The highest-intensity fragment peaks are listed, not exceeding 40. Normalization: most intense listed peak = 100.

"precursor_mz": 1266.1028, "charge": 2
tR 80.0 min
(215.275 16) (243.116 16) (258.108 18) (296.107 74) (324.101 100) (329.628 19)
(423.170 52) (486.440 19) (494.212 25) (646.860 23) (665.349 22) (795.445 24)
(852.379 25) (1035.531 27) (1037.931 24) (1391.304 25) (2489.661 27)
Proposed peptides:
* C[Carbamidomethyl]YVALDFEQEIQTAAQSSTLEK - 0.60
Neutral mass: 2530.191 Da
What each peak is: y10+ (1035.53), b2+ (324.10), b3+ (423.17), b4+ (494.21), a2+ (296.11), internal EQ (258.11)

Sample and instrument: Sample origin: Madurella mycetomatis. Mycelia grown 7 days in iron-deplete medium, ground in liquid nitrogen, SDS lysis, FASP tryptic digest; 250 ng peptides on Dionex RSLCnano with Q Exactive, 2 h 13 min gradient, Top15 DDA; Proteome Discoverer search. Conditions of this sample: strain: MM55; material: mycelia; treatment: iron limitation; time: 7 days; medium: iron-deplete yeast nitrogen base with glucose and glutamine, pH 6.5; extract: SDS lysate, FASP tryptic digest. Cleaved with trypsin. How were the spectra acquired? On Q Exactive, using HCD.